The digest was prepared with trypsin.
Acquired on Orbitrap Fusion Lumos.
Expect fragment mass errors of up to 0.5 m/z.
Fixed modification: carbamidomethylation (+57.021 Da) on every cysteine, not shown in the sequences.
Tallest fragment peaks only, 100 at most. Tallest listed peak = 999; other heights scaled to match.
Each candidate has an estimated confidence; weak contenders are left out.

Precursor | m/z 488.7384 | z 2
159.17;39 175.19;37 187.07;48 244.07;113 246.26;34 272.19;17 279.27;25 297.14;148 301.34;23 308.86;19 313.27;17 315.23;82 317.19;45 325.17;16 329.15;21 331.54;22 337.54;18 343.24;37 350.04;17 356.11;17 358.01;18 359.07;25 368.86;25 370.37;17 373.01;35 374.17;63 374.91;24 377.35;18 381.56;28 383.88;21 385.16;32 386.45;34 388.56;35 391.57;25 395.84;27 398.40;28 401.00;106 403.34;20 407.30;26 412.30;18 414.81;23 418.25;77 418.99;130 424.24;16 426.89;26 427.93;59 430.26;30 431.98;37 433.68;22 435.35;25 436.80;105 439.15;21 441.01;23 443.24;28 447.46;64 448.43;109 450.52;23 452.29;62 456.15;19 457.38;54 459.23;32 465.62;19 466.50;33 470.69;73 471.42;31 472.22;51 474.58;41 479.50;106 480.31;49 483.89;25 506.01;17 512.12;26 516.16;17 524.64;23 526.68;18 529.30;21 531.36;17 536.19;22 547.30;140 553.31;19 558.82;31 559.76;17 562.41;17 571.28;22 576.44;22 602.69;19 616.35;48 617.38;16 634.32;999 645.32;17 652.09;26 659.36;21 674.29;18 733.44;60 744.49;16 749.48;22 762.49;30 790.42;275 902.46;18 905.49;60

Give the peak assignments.
159.17 = a2 | 175.19 = y1 | 187.07 = b2 | 244.07 = b3 | 246.26 = y2 | 315.23 = a4 | 317.19 = y3 | 343.24 = b4 | 418.25 = y4 | 430.26 = b5 | 479.50 = prec-18^2+ | 529.30 = y5-18 | 547.30 = y5 | 616.35 = y6-18 | 634.32 = y6 | 733.44 = y7 | 790.42 = y8 | 905.49 = y9

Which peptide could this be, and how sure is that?
ADGVSETAAR
Reliability: 0.99

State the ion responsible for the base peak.
m/z 634.32 corresponds to y6, i.e. the last 6 residues (SETAAR), charge 1+.